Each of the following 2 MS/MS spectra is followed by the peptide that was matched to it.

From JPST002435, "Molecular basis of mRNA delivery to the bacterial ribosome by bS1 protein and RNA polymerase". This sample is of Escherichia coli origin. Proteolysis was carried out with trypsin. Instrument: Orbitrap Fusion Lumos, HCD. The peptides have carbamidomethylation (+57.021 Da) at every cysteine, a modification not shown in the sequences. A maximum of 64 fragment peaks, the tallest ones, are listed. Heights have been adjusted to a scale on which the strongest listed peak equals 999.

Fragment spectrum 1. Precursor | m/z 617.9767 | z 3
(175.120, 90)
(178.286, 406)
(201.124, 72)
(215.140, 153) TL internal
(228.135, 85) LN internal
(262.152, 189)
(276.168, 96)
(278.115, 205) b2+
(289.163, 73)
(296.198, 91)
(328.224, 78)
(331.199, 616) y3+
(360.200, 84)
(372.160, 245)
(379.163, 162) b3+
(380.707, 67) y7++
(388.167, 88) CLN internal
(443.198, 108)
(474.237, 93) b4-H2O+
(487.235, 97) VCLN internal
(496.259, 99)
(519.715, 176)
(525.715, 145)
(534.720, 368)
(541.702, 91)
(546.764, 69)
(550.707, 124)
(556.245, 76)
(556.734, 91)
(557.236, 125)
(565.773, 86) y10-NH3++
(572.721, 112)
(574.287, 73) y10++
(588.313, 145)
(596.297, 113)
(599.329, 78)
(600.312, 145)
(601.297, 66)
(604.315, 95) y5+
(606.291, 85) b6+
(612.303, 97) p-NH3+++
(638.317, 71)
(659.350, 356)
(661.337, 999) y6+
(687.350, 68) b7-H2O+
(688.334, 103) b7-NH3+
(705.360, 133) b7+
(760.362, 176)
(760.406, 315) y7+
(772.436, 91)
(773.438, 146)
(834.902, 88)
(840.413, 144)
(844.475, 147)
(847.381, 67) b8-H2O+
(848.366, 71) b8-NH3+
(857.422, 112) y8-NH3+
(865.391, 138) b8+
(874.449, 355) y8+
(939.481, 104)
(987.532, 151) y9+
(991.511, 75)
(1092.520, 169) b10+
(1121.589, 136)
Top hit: YNTLGGVCLNVGCIPSK, 0.99

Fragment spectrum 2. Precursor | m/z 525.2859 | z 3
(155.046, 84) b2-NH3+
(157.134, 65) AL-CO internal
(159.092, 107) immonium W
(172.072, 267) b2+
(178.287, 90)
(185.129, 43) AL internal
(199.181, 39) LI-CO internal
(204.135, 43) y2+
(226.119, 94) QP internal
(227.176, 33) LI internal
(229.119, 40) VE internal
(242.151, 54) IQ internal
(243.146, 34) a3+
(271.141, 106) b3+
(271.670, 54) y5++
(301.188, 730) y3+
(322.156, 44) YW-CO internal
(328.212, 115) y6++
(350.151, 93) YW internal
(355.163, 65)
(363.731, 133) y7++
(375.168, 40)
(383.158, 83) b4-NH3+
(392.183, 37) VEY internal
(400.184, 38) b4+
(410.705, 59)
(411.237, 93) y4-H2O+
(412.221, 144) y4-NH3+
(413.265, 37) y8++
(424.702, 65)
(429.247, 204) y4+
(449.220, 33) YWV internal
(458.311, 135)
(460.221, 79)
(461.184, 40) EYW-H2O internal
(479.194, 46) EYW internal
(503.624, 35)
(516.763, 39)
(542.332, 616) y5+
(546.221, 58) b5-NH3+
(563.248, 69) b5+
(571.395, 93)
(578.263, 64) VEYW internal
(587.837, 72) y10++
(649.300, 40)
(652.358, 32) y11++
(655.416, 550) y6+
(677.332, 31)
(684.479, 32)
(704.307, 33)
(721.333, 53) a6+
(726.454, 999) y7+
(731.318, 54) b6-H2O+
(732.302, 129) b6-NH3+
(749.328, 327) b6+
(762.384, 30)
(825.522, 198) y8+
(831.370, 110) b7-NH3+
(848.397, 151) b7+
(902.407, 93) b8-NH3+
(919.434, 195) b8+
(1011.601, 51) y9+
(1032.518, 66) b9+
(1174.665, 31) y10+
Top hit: GNVEYWVALIQPGK, 0.99